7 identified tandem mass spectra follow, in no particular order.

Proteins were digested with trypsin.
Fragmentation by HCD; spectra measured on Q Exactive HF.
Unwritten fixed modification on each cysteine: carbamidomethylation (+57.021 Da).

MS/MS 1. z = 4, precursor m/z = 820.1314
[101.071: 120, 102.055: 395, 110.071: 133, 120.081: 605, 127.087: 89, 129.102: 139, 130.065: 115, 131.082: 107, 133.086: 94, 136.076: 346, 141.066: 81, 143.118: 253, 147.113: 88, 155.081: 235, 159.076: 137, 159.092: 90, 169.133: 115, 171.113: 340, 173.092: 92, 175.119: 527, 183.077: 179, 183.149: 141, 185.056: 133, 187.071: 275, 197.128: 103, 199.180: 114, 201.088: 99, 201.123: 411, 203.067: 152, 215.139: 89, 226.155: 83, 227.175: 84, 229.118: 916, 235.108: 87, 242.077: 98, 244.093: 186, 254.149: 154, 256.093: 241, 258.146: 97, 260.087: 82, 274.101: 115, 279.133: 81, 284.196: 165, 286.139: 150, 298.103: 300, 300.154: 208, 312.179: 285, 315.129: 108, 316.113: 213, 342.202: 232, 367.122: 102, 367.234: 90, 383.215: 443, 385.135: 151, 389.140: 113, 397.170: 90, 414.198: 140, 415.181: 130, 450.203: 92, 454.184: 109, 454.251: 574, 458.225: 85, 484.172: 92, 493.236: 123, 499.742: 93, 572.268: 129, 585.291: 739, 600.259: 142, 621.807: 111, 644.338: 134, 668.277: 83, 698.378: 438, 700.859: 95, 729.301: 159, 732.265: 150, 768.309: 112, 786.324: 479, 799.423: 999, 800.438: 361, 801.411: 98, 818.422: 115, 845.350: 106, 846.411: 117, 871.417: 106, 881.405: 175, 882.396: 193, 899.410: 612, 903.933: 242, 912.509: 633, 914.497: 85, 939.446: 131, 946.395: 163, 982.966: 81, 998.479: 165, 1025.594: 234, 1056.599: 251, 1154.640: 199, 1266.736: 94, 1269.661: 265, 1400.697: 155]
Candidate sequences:
  VADQGEEGIVEADSADGSFMDELLTLMAAHR, 0.99
Chemical formula: C137H217N37O52S2
Precursor error: +1.5 ppm
Explained intensity: 76%
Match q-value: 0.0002
Ion assignments: 175.119 [y1]; 312.179 [y2]; 383.215 [y3]; 454.251 [y4]; 585.291 [y5]; 698.378 [y6]; 799.423 [y7]; 912.509 [y8]; 1025.594 [y9]; 1154.640 [y10]; 1269.661 [y11]; 1400.697 [y12]; 700.859 [y12 2+]; 846.411 [y15 2+]; 903.933 [y16 2+]; 939.446 [y17 2+]; 982.966 [y18 2+]; 171.113 [b2]; 286.139 [b3]; 414.198 [b4]; 600.259 [b6]; 729.301 [b7]; 786.324 [b8]; 899.410 [b9]; 998.479 [b10]; 397.170 [b4-NH3]; 768.309 [b8-H2O]; 881.405 [b9-H2O]; 143.118 [a2]; 258.146 [a3]; 572.268 [a6]; 871.417 [a9]; 131.082 [internal SA-CO]; 141.066 [internal SA-H2O]; 159.076 [internal SA]; 173.092 [internal EA-CO]; 183.077 [internal EA-H2O]; 185.056 [internal DS-H2O]; 187.071 [internal AD]; 197.128 [internal LT-H2O]; 199.180 [internal LL-CO]; 201.088 [internal EA]; 201.123 [internal VE-CO]; 203.067 [internal DS]; 215.139 [internal LT]; 227.175 [internal LL]; 229.118 [internal VE]; 235.108 [internal SF]; 242.077 [internal DGS-H2O]; 244.093 [internal DQ]; 256.093 [internal ADS-H2O]; 260.087 [internal DGS]; 274.101 [internal ADS]; 298.103 [internal GEE-H2O]; 300.154 [internal EGI]; 315.129 [internal ADQ]; 316.113 [internal GEE]; 342.202 [internal IVE]; 415.181 [internal VEAD]; 101.071 [immonium Q]; 102.055 [immonium E]; 110.071 [immonium H]; 120.081 [immonium F]

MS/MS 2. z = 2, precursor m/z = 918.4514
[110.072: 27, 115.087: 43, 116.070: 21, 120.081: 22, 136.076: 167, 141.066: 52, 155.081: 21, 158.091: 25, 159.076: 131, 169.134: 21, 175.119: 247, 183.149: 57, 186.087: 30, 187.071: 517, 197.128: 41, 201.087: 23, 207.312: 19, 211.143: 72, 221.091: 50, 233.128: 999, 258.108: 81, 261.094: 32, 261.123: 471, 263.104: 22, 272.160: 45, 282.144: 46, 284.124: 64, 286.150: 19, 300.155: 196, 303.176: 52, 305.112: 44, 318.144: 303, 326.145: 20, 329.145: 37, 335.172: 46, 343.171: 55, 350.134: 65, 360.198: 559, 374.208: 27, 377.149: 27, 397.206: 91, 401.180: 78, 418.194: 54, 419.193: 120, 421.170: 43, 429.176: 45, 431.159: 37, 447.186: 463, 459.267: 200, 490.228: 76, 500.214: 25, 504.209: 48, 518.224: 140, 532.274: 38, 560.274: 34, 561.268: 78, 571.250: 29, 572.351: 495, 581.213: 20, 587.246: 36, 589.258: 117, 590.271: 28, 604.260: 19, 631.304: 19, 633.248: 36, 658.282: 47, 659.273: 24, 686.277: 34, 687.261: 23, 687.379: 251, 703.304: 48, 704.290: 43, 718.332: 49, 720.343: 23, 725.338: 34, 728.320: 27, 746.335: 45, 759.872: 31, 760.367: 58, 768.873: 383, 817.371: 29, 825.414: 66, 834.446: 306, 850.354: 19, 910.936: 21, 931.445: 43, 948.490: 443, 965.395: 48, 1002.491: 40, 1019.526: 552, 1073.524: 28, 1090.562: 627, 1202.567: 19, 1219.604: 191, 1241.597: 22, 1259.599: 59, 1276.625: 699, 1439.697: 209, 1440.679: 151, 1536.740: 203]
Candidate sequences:
  GELPYGEAANFDLVGQR, 0.99
Chemical formula: C81H122N22O27
Precursor error: +1.8 ppm
Explained intensity: 85%
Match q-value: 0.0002
Ion assignments: 175.119 [y1]; 303.176 [y2]; 360.198 [y3]; 459.267 [y4]; 572.351 [y5]; 687.379 [y6]; 834.446 [y7]; 948.490 [y8]; 1019.526 [y9]; 1090.562 [y10]; 1219.604 [y11]; 1276.625 [y12]; 1439.697 [y13]; 720.343 [y13 2+]; 1536.740 [y14]; 768.873 [y14 2+]; 825.414 [y15 2+]; 187.071 [b2]; 300.155 [b3]; 397.206 [b4]; 560.274 [b5]; 746.335 [b7]; 817.371 [b8]; 158.091 [y1-NH3]; 286.150 [y2-NH3]; 343.171 [y3-NH3]; 1002.491 [y9-NH3]; 1202.567 [y11-NH3]; 1259.599 [y12-NH3]; 759.872 [y14-H2O 2+]; 760.367 [y14-NH3 2+]; 282.144 [b3-H2O]; 728.320 [b7-H2O]; 159.076 [a2]; 272.160 [a3]; 532.274 [a5]; 183.149 [internal LP-CO]; 186.087 [internal AN]; 201.087 [internal EA]; 211.143 [internal LP]; 221.091 [internal YG]; 233.128 [internal PY-CO]; 258.108 [internal GEA]; 261.123 [internal PY]; 263.104 [internal FD]; 318.144 [internal PYG]; 329.145 [internal GEAA]; 350.134 [internal YGE]; 374.208 [internal LPY]; 421.170 [internal YGEA]; 447.186 [internal PYGE]; 490.228 [internal NFDL]; 518.224 [internal PYGEA]; 589.258 [internal PYGEAA]; 120.081 [immonium F]; 136.076 [immonium Y]

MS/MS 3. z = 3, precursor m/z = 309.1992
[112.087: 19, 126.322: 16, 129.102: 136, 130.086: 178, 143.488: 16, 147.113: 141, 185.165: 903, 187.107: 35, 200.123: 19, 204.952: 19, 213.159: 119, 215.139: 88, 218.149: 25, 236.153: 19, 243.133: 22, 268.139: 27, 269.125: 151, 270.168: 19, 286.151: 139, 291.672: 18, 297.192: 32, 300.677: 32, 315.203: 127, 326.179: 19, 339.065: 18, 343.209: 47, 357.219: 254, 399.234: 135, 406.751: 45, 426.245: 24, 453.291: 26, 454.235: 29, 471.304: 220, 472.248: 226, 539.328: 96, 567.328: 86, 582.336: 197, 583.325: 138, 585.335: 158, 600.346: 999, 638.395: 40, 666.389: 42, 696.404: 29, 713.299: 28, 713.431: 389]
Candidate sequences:
  IVIERPAK, 0.99
Chemical formula: C42H76N12O11
Precursor error: +0.1 ppm
Explained intensity: 80%
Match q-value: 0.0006
Ion assignments: 147.113 [y1]; 218.149 [y2]; 315.203 [y3]; 471.304 [y4]; 236.153 [y4 2+]; 600.346 [y5]; 300.677 [y5 2+]; 713.431 [y6]; 357.219 [y6 2+]; 406.751 [y7 2+]; 213.159 [b2]; 129.102 [y1-H2O]; 130.086 [y1-NH3]; 453.291 [y4-H2O]; 582.336 [y5-H2O]; 583.325 [y5-NH3]; 291.672 [y5-H2O 2+]; 696.404 [y6-NH3]; 297.192 [b5-H2O 2+]; 185.165 [a2]; 215.139 [internal IE-CO]; 243.133 [internal IE]; 268.139 [internal ER-H2O]; 286.151 [internal ER]; 399.234 [internal IER]; 112.087 [immonium R-NH3]

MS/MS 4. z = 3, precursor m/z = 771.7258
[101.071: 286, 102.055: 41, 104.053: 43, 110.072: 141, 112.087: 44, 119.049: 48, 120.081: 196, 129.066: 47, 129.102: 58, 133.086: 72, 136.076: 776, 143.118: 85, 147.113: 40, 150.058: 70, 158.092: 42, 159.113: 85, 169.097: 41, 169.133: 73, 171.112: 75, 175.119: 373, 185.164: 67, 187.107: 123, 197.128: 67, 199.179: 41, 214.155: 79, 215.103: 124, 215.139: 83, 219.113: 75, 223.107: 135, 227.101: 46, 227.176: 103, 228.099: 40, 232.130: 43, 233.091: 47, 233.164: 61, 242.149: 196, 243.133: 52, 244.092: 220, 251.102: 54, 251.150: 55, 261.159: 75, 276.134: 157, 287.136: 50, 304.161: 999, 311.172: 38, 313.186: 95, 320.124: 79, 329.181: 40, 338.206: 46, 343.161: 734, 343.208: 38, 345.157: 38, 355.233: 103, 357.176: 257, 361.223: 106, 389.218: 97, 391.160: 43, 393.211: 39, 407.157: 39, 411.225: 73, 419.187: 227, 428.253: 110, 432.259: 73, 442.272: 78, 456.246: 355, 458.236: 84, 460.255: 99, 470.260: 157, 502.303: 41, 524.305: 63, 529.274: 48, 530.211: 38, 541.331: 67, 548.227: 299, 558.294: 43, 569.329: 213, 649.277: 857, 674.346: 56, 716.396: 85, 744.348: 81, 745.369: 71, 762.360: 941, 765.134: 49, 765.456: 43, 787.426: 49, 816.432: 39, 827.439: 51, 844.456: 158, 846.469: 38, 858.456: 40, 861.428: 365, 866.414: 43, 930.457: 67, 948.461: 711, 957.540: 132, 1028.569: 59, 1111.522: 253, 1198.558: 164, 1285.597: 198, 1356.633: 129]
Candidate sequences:
  VDQLIFAGLASSYSVLTEDER, 0.99
Chemical formula: C102H161N25O36
Precursor error: +0.8 ppm
Explained intensity: 82%
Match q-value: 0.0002
Ion assignments: 175.119 [y1]; 304.161 [y2]; 419.187 [y3]; 548.227 [y4]; 649.277 [y5]; 762.360 [y6]; 861.428 [y7]; 948.461 [y8]; 1111.522 [y9]; 1198.558 [y10]; 1285.597 [y11]; 1356.633 [y12]; 215.103 [b2]; 343.161 [b3]; 456.246 [b4]; 569.329 [b5]; 716.396 [b6]; 787.426 [b7]; 844.456 [b8]; 957.540 [b9]; 1028.569 [b10]; 158.092 [y1-NH3]; 287.136 [y2-NH3]; 744.348 [y6-H2O]; 930.457 [y8-H2O]; 187.107 [a2]; 541.331 [a5]; 129.066 [internal AG]; 143.118 [internal GL-CO]; 171.112 [internal GL]; 197.128 [internal LT-H2O]; 199.179 [internal LI-CO]; 214.155 [internal QL-CO]; 215.139 [internal LT]; 219.113 [internal FA]; 223.107 [internal SY-CO]; 227.176 [internal LI]; 233.091 [internal SY-H2O]; 233.164 [internal IF-CO]; 242.149 [internal QL]; 244.092 [internal DQ]; 251.102 [internal SY]; 261.159 [internal IF]; 276.134 [internal FAG]; 313.186 [internal AGLA]; 329.181 [internal GLAS]; 355.233 [internal QLI]; 357.176 [internal DQL]; 389.218 [internal IFAG]; 470.260 [internal DQLI]; 502.303 [internal QLIF]; 101.071 [immonium Q]; 102.055 [immonium E]; 112.087 [immonium R-NH3]; 120.081 [immonium F]; 136.076 [immonium Y]

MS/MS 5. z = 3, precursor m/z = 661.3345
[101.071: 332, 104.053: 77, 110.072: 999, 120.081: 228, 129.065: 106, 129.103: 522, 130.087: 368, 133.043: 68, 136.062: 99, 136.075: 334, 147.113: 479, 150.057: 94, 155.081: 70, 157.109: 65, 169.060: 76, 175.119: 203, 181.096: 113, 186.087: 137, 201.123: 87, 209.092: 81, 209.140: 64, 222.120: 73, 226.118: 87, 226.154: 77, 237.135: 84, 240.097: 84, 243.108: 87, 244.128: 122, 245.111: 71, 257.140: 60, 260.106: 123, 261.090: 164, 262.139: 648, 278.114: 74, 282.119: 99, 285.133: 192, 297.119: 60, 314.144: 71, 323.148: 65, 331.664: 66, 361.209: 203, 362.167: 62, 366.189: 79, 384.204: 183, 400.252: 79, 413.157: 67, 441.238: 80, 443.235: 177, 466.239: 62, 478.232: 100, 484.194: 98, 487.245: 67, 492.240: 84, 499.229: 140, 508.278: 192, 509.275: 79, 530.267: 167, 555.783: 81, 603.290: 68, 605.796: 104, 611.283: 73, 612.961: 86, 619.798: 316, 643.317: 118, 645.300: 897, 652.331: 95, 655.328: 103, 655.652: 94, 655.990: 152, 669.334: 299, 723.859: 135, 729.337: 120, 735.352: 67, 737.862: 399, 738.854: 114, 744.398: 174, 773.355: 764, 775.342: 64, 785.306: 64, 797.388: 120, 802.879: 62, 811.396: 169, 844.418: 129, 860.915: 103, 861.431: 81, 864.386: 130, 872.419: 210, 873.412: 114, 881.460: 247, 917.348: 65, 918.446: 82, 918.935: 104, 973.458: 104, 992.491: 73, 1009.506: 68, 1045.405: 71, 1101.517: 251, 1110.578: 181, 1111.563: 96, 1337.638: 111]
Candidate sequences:
  RNTASDQVTQHVHFVDK, 0.99
Chemical formula: C84H132N28O28
Precursor error: +2.6 ppm
Explained intensity: 70%
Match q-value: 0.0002
Ion assignments: 147.113 [y1]; 262.139 [y2]; 361.209 [y3]; 508.278 [y4]; 744.398 [y6]; 881.460 [y7]; 441.238 [y7 2+]; 1009.506 [y8]; 1110.578 [y9]; 555.783 [y9 2+]; 443.235 [b4]; 222.120 [b4 2+]; 530.267 [b5]; 645.300 [b6]; 323.148 [b6 2+]; 773.355 [b7]; 872.419 [b8]; 973.458 [b9]; 487.245 [b9 2+]; 1101.517 [b10]; 619.798 [b11 2+]; 1337.638 [b12]; 669.334 [b12 2+]; 737.862 [b13 2+]; 811.396 [b14 2+]; 860.915 [b15 2+]; 918.446 [b16 2+]; 129.103 [y1-H2O]; 130.087 [y1-NH3]; 244.128 [y2-H2O]; 245.111 [y2-NH3]; 992.491 [y8-NH3]; 797.388 [y14-NH3 2+]; 314.144 [b6-H2O 2+]; 478.232 [b9-H2O 2+]; 611.283 [b11-NH3 2+]; 729.337 [b13-NH3 2+]; 802.879 [b14-NH3 2+]; 655.328 [parent-H2O 3+]; 655.652 [parent-NH3 3+]; 201.123 [internal VT]; 209.140 [internal HV-CO]; 237.135 [internal HV]; 257.140 [internal HF-CO]; 285.133 [internal HF]; 384.204 [internal VHF]; 466.239 [internal VTQH]; 499.229 [internal HFVD]; 101.071 [immonium Q]; 110.072 [immonium H]; 120.081 [immonium F]; 655.990 [parent-NH3 3+ isotope]

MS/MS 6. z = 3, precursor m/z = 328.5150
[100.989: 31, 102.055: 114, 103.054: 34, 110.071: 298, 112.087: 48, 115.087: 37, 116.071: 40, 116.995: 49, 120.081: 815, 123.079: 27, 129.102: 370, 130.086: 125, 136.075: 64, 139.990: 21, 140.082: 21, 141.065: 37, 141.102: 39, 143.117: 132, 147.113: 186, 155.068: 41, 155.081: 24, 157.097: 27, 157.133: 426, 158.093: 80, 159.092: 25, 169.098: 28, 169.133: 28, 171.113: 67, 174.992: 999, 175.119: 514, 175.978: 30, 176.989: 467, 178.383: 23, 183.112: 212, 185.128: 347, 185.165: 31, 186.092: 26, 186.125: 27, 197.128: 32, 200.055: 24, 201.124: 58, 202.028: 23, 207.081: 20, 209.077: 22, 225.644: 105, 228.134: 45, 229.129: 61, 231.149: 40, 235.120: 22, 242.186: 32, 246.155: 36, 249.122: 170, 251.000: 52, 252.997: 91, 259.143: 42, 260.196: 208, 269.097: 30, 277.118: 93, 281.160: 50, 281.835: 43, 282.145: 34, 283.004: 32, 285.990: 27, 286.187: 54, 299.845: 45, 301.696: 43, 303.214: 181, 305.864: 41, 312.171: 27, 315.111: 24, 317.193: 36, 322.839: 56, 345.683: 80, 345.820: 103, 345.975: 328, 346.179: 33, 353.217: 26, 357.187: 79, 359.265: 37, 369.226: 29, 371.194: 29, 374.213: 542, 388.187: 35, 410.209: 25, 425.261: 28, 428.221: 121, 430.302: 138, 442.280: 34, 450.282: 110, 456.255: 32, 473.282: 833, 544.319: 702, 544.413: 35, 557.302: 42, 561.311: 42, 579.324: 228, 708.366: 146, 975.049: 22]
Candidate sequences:
  KFEEFKR, 0.99
Chemical formula: C46H70N12O12
Precursor error: -0.5 ppm
Explained intensity: 24%
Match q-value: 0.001
Ion assignments: 175.119 [y1]; 303.214 [y2]; 450.282 [y3]; 225.644 [y3 2+]; 579.324 [y4]; 708.366 [y5]; 428.221 [y6 2+]; 158.093 [y1-NH3]; 286.187 [y2-NH3]; 561.311 [y4-H2O]; 281.160 [y4-H2O 2+]; 345.683 [y5-H2O 2+]; 259.143 [b2-NH3]; 388.187 [b3-NH3]; 322.839 [parent-NH3 3+]; 102.055 [immonium E]; 112.087 [immonium R-NH3]; 120.081 [immonium F]

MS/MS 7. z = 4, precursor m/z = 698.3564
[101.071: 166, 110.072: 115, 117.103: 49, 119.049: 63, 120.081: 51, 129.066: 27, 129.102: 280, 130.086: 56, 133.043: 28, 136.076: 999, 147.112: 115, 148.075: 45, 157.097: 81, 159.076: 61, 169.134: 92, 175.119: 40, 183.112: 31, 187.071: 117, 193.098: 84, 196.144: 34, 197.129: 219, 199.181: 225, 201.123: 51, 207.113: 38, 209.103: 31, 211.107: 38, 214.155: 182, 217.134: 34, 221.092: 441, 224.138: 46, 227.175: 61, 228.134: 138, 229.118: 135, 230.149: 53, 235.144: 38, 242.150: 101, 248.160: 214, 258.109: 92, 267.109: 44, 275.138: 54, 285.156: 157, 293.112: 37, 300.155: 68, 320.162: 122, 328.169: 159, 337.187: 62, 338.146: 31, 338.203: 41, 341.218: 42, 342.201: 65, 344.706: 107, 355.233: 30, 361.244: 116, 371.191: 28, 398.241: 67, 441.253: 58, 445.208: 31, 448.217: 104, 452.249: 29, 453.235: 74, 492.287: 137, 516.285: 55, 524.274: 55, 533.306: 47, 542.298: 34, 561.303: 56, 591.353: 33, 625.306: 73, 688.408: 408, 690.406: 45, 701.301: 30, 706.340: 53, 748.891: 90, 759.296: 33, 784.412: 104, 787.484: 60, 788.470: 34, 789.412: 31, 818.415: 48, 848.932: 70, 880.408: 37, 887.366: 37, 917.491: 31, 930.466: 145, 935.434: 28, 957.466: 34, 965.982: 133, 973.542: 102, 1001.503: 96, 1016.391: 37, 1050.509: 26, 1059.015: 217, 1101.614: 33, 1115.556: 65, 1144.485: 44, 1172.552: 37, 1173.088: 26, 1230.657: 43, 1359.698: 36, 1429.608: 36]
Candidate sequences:
  YGVQLIDAAYEAHEEKGEVPVMITK, 0.99
Chemical formula: C125H196N30O40S
Precursor error: +0.7 ppm
Explained intensity: 82%
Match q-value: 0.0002
Ion assignments: 147.112 [y1]; 248.160 [y2]; 361.244 [y3]; 492.287 [y4]; 591.353 [y5]; 688.408 [y6]; 344.706 [y6 2+]; 787.484 [y7]; 973.542 [y9]; 748.891 [y13 2+]; 784.412 [y14 2+]; 848.932 [y15 2+]; 930.466 [y16 2+]; 965.982 [y17 2+]; 1001.503 [y18 2+]; 1059.015 [y19 2+]; 706.340 [y19 3+]; 1115.556 [y20 2+]; 221.092 [b2]; 320.162 [b3]; 448.217 [b4]; 561.303 [b5]; 789.412 [b7]; 129.102 [y1-H2O]; 130.086 [y1-NH3]; 230.149 [y2-H2O]; 957.466 [y17-NH3 2+]; 1050.509 [y19-NH3 2+]; 193.098 [a2]; 533.306 [a5]; 157.097 [internal GV]; 159.076 [internal DA-CO]; 169.134 [internal VP-CO]; 187.071 [internal DA]; 197.129 [internal VP]; 199.181 [internal LI-CO]; 201.123 [internal ID-CO]; 209.103 [internal AH]; 214.155 [internal QL-CO]; 227.175 [internal LI]; 228.134 [internal VQ]; 229.118 [internal ID]; 242.150 [internal QL]; 258.109 [internal DAA]; 267.109 [internal HE]; 285.156 [internal GVQ]; 293.112 [internal YE]; 300.155 [internal IDA]; 328.169 [internal PVM]; 338.146 [internal EAH]; 341.218 [internal VQL]; 342.201 [internal LID]; 355.233 [internal QLI]; 371.191 [internal IDAA]; 398.241 [internal GVQL]; 441.253 [internal PVMI]; 542.298 [internal PVMIT]; 101.071 [immonium Q]; 110.072 [immonium H]; 136.076 [immonium Y]